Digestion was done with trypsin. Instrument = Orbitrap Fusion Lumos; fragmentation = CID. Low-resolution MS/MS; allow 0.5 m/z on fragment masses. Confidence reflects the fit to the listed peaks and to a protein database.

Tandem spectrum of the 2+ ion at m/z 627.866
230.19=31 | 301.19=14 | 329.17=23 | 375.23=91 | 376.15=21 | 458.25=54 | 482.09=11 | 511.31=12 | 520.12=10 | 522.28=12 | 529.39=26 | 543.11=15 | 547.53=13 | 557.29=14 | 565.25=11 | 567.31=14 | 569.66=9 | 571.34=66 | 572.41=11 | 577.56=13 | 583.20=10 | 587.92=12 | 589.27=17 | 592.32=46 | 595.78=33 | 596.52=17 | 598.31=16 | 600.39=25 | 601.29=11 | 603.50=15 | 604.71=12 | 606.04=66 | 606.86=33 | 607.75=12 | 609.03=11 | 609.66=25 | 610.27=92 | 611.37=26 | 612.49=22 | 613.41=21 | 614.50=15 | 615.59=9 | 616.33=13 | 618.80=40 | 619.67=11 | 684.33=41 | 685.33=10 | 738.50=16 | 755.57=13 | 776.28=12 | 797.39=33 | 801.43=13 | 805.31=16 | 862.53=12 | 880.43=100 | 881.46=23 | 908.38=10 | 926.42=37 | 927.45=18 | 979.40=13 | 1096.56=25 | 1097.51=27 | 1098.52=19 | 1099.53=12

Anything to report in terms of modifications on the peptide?
Yes, this peptide has a TMT 6/10/11-plex tag on the N-terminus.

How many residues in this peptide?
The peptide has 9 residues.

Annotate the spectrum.
a1 301.19
b1 329.17
y3 375.23
y3+i 376.15
b2 458.25
b3 571.34
b3+i 572.41
prec-H2O²⁺ 618.80
y6 684.33
y6+i 685.33
y7 797.39
b6-H2O 862.53
b6 880.43
b6+i 881.46
y8 926.42
y8+i 927.45

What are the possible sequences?
(+229.16)-VELPPDVTR
Reliability: very high, 98%